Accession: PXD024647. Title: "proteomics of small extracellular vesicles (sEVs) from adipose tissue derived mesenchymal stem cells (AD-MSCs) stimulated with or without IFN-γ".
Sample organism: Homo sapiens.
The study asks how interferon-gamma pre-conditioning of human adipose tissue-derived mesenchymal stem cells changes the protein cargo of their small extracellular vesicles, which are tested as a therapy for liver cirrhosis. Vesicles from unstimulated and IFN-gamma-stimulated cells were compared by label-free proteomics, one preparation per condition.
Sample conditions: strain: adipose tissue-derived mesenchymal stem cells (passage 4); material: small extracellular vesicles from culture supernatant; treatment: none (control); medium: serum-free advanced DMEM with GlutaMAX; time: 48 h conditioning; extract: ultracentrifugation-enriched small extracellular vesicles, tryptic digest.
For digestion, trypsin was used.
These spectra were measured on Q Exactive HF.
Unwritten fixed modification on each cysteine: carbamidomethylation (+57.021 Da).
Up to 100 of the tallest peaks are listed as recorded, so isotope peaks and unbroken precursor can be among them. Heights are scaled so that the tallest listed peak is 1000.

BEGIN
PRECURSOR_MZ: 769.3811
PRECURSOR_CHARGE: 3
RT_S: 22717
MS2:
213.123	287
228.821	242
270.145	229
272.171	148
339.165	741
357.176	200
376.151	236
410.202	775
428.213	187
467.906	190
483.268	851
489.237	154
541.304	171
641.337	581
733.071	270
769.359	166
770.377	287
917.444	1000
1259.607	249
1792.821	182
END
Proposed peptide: (+27.99)-ALGSAIEYTIENVFESAPNPR
Certainty: 90%
Error: -0.5 ppm | Explained intensity: 76% | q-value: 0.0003 | Protein: Collagen alpha-3(VI) chain (COL6A3, P12111) | Organism: Homo sapiens | Measured neutral mass: 2305.121 Da
Labelled peaks: 272.17 y2, 483.27 y4, 641.34 y6, 917.44 y8, 1259.61 y11, 213.12 b2, 270.15 b3, 357.18 b4, 428.21 b5, 541.30 b6, 339.17 b4-18, 410.20 b5-18